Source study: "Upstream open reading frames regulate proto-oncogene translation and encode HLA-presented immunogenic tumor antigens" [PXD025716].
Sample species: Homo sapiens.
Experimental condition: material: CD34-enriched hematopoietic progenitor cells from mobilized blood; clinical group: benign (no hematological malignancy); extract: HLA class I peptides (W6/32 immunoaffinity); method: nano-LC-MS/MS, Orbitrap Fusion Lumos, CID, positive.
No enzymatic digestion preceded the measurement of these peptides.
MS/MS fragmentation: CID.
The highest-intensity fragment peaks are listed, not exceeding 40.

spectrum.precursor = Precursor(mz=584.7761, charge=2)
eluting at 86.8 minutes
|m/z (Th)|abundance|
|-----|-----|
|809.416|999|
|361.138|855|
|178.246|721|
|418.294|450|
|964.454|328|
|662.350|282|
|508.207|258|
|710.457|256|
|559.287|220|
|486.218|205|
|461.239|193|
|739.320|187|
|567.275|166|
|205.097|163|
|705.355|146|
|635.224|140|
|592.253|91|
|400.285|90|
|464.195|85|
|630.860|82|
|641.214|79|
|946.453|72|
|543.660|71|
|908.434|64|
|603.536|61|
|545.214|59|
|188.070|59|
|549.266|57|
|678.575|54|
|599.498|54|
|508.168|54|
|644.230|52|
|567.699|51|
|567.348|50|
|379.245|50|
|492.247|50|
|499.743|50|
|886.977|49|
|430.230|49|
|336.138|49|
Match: ASLGTFQQMW
Estimated confidence: 0.99
Molecular formula: C53H77N13O15S | Calculated mass: 1167.5383 Da | Intensity explained: 19% | Neutral mass: 1167.538 Da
Matched peaks: y1 = 205.097 | y2 = 336.138 | b5 = 430.230 | y3 = 464.195 | b6-H2O = 559.287 | y4 = 592.253 | b7 = 705.355 | y5 = 739.320 | b9 = 964.454